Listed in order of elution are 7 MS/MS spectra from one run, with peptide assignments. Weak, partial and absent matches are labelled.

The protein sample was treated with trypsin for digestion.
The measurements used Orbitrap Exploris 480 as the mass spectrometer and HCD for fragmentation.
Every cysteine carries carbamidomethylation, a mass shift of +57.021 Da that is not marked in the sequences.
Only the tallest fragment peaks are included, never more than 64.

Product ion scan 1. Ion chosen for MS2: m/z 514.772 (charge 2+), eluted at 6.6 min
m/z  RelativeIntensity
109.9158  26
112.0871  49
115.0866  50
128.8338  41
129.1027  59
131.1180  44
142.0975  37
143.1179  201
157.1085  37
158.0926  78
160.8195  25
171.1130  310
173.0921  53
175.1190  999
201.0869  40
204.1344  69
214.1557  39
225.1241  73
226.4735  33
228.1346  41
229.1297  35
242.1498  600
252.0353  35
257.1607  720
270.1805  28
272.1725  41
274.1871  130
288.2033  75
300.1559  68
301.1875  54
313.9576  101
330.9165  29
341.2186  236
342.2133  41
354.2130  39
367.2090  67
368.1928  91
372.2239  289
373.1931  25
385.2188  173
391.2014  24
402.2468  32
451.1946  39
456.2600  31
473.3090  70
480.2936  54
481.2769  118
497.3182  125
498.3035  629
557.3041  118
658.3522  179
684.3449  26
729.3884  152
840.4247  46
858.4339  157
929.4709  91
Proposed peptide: VAEATGQPAGK
Match confidence: confident, 99%
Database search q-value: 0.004
Fragment ions: 129.1027 y1-18; 143.1179 a2; 171.1130 b2; 204.1344 y2; 257.1607 y3-18; 300.1559 b3; 354.2130 y4-18; 372.2239 y4; 557.3041 y6; 658.3522 y7; 729.3884 y8; 840.4247 y9-18; 858.4339 y9; 929.4709 y10

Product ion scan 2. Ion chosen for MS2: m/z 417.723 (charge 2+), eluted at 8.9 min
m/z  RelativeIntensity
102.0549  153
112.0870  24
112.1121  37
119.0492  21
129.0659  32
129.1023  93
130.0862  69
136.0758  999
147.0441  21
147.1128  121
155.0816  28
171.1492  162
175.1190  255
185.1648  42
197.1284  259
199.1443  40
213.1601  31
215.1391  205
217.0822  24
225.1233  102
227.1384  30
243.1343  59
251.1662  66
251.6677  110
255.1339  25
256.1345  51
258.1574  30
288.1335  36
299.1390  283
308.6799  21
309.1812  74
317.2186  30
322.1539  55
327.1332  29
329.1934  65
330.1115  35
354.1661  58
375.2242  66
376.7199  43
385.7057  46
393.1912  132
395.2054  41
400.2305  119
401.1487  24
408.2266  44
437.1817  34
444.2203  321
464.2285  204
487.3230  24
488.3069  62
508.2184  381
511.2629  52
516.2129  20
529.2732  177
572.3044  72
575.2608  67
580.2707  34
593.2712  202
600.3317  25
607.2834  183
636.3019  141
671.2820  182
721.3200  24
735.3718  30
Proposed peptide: VVGEVM[+15.9949]GK
Match confidence: possible, 50%
Fragment ions: 102.0549 immonium E; 129.1023 y1-18; 130.0862 y1-17; 147.1128 y1; 171.1492 a2; 199.1443 b2; 572.3044 y6-64; 636.3019 y6; 735.3718 y7

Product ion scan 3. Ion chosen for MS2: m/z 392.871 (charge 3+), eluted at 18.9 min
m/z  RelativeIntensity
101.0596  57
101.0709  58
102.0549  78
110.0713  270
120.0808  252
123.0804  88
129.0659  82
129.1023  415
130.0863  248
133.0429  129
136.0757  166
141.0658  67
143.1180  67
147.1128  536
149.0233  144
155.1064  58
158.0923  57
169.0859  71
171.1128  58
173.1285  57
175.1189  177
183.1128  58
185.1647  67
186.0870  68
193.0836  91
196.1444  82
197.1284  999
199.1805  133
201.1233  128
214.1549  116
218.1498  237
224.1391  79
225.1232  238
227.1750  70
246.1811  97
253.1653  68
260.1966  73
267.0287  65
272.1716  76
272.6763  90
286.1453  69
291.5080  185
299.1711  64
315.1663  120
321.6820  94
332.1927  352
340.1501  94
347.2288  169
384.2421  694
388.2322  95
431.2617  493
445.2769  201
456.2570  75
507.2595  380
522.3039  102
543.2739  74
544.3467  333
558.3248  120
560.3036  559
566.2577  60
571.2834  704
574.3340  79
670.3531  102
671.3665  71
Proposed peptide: DIGGEVVGFGAR
Match confidence: unlikely, 25%
Fragment ions: 120.0808 immonium F; 286.1453 b3; 571.2834 b6; 670.3531 b7

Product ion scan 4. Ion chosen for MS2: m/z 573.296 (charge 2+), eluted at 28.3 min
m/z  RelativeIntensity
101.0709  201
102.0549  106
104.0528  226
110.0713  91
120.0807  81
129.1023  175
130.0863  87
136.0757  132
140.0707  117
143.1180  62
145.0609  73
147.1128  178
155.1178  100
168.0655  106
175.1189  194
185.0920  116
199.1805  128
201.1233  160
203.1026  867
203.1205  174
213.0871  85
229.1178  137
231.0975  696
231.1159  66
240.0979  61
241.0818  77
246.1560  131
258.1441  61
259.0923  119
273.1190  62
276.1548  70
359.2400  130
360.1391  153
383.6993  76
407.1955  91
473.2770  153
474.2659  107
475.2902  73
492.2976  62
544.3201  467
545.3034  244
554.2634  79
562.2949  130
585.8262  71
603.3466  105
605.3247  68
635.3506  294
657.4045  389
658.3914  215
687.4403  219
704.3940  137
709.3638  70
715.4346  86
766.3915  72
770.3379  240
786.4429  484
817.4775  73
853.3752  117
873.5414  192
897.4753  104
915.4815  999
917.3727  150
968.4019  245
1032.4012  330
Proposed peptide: TEEEVLAAQR
Match confidence: possible, 50%
Fragment ions: 101.0709 immonium Q; 102.0549 immonium E; 175.1189 y1; 203.1026 a2; 213.0871 b2-18; 231.0975 b2; 360.1391 b3; 657.4045 y6; 786.4429 y7; 897.4753 y8-18; 915.4815 y8
Looks chimeric with: IDM[+15.9949]SEFMEK (2+, m/z 573.25): 147.1128 y1; 229.1178 b2; 276.1548 y2; 407.1955 y3; 554.2634 y4; 770.3379 y6; 917.3727 y7; 1032.4012 y8

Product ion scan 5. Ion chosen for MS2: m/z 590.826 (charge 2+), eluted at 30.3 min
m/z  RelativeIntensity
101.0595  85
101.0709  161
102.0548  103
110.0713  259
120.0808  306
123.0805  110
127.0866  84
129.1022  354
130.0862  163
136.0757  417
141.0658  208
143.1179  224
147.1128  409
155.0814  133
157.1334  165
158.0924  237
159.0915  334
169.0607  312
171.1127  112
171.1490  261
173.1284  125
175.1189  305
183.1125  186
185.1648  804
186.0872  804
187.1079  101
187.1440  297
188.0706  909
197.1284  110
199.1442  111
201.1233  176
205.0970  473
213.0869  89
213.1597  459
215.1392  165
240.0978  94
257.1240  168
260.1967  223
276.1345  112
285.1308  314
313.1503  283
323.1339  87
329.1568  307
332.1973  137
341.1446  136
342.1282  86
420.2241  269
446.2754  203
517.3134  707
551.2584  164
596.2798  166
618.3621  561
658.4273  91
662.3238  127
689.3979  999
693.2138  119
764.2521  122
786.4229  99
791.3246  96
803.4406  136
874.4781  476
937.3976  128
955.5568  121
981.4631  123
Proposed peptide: none found

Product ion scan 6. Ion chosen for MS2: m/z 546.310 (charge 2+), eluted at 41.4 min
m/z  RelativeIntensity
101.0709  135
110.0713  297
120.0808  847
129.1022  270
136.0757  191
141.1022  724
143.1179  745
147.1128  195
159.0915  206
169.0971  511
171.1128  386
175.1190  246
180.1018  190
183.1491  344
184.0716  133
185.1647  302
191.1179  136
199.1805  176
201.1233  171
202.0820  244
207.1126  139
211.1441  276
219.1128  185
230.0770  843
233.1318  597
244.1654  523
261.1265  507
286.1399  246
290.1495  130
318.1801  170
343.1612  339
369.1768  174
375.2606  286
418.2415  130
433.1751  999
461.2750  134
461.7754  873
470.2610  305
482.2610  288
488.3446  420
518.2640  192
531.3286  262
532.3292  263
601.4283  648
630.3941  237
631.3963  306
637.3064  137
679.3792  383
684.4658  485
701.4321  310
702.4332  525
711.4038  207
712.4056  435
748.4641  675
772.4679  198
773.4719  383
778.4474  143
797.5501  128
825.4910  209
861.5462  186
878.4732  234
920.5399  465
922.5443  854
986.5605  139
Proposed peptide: EALVLEVYR
Match confidence: possible, 45%
Could also be: M[+15.9949]LGISINSLK (unlikely, 10%)
More than one sequence is compatible with the scan.
Fragment ions (best match): 136.0757 immonium Y; 175.1190 y1; 679.3792 y5; 778.4474 y6

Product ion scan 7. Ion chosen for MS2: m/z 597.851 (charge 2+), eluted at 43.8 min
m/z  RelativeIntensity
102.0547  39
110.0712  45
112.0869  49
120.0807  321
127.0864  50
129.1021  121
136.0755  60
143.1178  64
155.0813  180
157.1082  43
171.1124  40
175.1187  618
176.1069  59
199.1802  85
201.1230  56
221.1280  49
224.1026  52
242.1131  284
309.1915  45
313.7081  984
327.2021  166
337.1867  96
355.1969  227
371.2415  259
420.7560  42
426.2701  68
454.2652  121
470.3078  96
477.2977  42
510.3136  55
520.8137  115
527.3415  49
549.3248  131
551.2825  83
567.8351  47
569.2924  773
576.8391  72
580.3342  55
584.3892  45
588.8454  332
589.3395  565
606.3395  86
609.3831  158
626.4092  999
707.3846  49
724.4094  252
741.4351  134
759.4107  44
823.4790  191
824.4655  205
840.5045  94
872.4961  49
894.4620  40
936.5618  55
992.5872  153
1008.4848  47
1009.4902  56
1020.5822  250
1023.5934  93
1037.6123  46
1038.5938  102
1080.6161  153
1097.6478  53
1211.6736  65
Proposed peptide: none found